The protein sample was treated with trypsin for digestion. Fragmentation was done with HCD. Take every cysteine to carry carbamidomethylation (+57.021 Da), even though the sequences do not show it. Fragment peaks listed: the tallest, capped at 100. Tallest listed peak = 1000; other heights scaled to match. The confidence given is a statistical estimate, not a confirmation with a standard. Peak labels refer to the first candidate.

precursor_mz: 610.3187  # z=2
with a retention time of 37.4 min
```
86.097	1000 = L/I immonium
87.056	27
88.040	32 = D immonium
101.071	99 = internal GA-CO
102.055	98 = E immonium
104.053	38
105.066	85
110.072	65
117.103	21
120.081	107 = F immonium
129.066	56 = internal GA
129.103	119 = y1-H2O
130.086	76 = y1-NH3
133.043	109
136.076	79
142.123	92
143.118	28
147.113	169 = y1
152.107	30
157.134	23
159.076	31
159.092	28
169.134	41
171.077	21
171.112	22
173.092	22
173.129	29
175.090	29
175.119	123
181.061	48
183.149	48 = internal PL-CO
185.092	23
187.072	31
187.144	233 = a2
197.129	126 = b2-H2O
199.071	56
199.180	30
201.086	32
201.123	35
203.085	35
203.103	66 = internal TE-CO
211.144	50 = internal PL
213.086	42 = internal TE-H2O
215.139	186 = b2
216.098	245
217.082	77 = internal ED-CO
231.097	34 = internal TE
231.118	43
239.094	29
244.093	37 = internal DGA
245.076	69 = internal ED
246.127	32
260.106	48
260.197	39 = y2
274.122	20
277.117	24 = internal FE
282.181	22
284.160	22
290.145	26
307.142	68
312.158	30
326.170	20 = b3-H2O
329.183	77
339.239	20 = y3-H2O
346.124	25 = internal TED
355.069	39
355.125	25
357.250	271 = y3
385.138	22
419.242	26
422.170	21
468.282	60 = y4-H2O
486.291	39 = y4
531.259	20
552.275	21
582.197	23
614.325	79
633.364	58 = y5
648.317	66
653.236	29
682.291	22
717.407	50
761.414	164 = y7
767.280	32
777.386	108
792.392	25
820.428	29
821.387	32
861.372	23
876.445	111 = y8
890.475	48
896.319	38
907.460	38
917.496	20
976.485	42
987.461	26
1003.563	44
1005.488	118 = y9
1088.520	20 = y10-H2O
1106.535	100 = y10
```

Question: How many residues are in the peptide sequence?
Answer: 11 residues.

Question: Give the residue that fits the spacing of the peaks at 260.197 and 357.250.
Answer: The residue matching the gap of 97.053 is proline (P), residue mass 97.053.

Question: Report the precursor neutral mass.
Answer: Evaluating 2 × (m/z − 1.00728) gives 1218.623 Da.

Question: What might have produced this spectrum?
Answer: ITEDGAFEPLK
Match confidence: 90%
Probable co-eluting peptide: VCLSAQCIENACDCK (3+, m/z 609.92): b2 260.106, y2 307.142, y3 422.170, b5 531.259, y4 582.197, y5 653.236, y6 767.280, y7 896.319